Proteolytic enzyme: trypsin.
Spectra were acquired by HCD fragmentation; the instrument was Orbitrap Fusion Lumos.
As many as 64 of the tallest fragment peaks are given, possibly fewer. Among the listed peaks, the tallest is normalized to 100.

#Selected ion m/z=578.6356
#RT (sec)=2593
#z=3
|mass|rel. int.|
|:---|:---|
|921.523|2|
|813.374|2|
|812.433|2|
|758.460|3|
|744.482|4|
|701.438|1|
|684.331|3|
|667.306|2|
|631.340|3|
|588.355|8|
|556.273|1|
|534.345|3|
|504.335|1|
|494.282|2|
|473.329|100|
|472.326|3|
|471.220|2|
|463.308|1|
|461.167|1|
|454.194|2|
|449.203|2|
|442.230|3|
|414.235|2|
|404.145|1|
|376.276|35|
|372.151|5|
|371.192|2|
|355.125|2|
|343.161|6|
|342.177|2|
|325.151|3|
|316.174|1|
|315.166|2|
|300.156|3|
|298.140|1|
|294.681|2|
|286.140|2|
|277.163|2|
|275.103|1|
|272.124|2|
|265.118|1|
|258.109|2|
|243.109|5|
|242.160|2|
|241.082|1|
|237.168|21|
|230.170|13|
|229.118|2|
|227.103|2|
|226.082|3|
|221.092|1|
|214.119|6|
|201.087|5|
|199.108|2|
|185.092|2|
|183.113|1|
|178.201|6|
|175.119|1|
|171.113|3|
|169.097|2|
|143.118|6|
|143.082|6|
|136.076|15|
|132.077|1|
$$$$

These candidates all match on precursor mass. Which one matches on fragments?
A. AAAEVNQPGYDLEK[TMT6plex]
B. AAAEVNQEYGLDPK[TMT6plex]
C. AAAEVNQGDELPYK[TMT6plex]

B (AAAEVNQEYGLDPK[TMT6plex]). The number of matched b and y ions is 7 for A, 15 for B and 7 for C.

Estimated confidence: 99%
Marked peaks:
136.076  imm Y
143.082  b2
143.118  GL-28 internal
171.113  GL internal
201.087  AE internal
214.119  b3
221.092  YG internal
229.118  EV internal
230.170  intact tag
237.168  y2^2
243.109  NQ internal
258.109  QE internal
272.124  AAE internal
286.140  GLD internal
294.681  y3^2
300.156  AEV internal
315.166  a4
325.151  b4-18
342.177  VNQ internal
343.161  b4
371.192  AAEV internal
372.151  NQE internal
376.276  y1
414.235  a5
442.230  b5
449.203  YGLD internal
471.220  EVNQ internal
473.329  y2
556.273  b6
588.355  y3
667.306  b7-17
684.331  b7
701.438  y4
758.460  y5
813.374  b8
921.523  y6